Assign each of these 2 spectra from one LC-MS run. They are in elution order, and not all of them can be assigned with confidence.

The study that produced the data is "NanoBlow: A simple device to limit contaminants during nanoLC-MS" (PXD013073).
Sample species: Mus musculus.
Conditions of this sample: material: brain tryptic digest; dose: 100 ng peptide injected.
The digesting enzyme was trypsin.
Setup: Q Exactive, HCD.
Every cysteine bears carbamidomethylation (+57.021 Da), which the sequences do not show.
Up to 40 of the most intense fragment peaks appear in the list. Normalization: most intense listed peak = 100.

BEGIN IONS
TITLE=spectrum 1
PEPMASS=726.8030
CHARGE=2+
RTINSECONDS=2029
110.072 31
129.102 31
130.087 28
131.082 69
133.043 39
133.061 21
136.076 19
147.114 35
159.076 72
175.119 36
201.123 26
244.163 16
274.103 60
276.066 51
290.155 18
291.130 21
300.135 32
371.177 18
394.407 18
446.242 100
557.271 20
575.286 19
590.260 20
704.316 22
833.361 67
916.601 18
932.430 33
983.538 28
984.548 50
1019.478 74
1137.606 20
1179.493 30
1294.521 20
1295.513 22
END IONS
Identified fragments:
- y1-H2O, 129.10
- y1-NH3, 130.09
- a2, 131.08
- imm(C(cam)), 133.04
- y1, 147.11
- b2, 159.08
- b3, 274.10
- int(DC), 276.07
- int(PW[Oxidation]), 300.14
- y3, 446.24
- y4-H2O, 557.27
- y4, 575.29
- y9^2, 590.26
- y5, 704.32
- y6, 833.36
- y7, 932.43
- y8, 1019.48
- y9, 1179.49
- y10, 1294.52
- y10 isotope, 1295.51
Peptide matches:
* SADCSVEEEPW[Oxidation]K - moderate, 65%
* SADCSVEEEP[Oxidation]WK - very low, 5%
Too few site-determining ions to place the modification firmly.

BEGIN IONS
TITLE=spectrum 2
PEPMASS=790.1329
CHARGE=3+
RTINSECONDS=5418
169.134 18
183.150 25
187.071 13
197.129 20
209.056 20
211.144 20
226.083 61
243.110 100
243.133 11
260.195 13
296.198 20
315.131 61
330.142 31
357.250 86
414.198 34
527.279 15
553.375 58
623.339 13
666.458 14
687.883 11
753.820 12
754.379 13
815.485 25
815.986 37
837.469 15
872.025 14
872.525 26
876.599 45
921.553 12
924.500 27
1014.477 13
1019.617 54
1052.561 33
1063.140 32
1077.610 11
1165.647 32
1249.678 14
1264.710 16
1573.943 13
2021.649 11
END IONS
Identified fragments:
- int(PV-CO), 169.13
- int(PI-CO), 183.15
- int(PV), 197.13
- int(PI), 211.14
- b2-NH3, 226.08
- b2, 243.11
- y2, 260.20
- int(PVV), 296.20
- b3, 330.14
- y3, 357.25
- y5, 553.38
- y6, 666.46
- y15^2, 815.49
- y15^2 isotope, 815.99
- y16^2, 872.03
- y16^2 isotope, 872.53
- y8, 876.60
- y17^2, 921.55
- y19^2, 1019.62
- y20^2, 1063.14
Peptide matches:
* NQSPVVLGPIKN[Deamidated]QDPIIPVPLK with an M+1 precursor - moderate, 75%
* NQSPVVLGPIKNQ[Deamidated]DPIIPVPLK with an M+1 precursor - very low, 15%